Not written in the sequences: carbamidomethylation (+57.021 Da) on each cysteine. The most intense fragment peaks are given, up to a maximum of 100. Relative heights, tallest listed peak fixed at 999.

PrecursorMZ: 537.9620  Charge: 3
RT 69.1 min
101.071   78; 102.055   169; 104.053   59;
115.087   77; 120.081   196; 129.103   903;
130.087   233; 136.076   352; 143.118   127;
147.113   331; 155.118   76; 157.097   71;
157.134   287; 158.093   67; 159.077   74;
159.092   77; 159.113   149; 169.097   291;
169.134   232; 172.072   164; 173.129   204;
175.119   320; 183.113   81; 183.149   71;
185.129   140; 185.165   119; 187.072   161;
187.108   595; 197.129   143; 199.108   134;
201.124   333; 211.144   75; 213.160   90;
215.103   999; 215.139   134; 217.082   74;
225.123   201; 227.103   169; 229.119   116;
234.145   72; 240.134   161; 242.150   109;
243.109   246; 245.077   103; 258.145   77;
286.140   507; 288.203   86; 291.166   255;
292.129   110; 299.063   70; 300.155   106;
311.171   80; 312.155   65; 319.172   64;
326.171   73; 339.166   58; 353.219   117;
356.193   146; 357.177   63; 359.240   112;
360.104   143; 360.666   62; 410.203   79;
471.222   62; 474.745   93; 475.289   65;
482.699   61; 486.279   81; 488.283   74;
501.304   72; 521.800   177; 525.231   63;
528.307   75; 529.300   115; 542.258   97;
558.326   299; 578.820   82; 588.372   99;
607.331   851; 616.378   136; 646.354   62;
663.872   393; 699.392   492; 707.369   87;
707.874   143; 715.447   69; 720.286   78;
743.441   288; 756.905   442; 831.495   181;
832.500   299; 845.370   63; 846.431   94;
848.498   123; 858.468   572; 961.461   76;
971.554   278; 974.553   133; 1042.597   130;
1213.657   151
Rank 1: VDALGNAIDGKGPIGSK, probability 99%
Molecular formula: C69H118N20O24 | Theoretical neutral mass: 1610.8628 Da | Precursor error: +0.9 ppm | Matched intensity: 58% | Protein: ATP synthase F(1) complex subunit alpha, mitochondrial (ATP5F1A, P25705) | Protein positions: 151-167 | Species: Homo sapiens | Precursor neutral mass: 1610.864 Da | Residues whose order the peaks leave open: G10-K11, P13-I14
Matched peaks:
147.113,y1
234.145,y2
291.166,y3
501.304,y5
558.326,y6
743.441,y8
858.468,y9
971.554,y10
486.279,y10 2+
1042.597,y11
521.800,y11 2+
578.820,y12 2+
1213.657,y13
607.331,y13 2+
663.872,y14 2+
699.392,y15 2+
756.905,y16 2+
215.103,b2
286.140,b3
129.103,y1-H2O
130.087,y1-NH3
242.150,y5-H2O 2+
187.108,a2
258.145,a3
157.134,AL-CO internal
159.077,DA-CO internal
172.072,GN internal
183.149,PI-CO internal
185.129,AL internal
187.072,DA internal
201.124,ID-CO internal
211.144,PI internal
229.119,ID internal
243.109,GNA internal
300.155,DAL internal
356.193,ALGN internal
357.177,DALG internal

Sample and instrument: The biological source of the sample is Homo sapiens. Experimental condition: strain: K562; material: nuclear fraction; extract: total protein; method: nanoLC-MS/MS Q Exactive Plus, data-dependent. Peptide fragmentation: HCD.